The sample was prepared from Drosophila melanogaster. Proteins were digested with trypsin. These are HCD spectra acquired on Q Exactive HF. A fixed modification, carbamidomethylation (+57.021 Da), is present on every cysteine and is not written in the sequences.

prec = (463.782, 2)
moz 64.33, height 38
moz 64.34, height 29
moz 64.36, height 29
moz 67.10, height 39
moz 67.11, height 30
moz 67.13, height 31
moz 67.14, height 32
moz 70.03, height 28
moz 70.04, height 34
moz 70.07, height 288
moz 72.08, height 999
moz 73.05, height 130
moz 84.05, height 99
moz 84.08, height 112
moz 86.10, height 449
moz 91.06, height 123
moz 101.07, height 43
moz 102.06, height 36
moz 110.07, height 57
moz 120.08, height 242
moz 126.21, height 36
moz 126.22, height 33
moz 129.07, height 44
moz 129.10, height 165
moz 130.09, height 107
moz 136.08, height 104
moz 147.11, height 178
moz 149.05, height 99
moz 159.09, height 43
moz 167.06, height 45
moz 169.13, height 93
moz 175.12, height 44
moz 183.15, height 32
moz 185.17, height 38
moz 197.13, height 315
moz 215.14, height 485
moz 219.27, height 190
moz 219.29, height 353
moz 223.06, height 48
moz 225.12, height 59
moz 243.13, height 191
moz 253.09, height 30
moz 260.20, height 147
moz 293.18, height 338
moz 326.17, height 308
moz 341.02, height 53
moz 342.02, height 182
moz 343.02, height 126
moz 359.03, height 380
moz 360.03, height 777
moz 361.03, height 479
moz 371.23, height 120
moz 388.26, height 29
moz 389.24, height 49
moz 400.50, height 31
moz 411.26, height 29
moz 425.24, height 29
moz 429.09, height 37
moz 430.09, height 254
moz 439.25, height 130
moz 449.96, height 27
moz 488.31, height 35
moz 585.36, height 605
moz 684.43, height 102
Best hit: EIVPVEIK
Confidence in the match: confident, 99%
Formula: C43H75N9O13
Intensity explained: 55%
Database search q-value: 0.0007
Precursor neutral mass: 925.549 Da
Annotation: 72.08 [imm(V)], 585.36 [y5], 215.14 [a2], 86.10 [imm(L/I)], 293.18 [y5^2+], 197.13 [int(VP)], 326.17 [int(PVE)], 70.07 [imm(P)], 243.13 [b2], 147.11 [y1], 129.10 [y1-18], 260.20 [y2], 439.25 [b4], 371.23 [y3-18], 84.08 [imm(K-17)], 130.09 [y1-17], 684.43 [y6], 84.05 [imm(E-18)], 169.13 [int(VP-28)], 225.12 [b2-18], 389.24 [y3], 102.06 [a1], 488.31 [y4], 425.24 [int(VPVE)]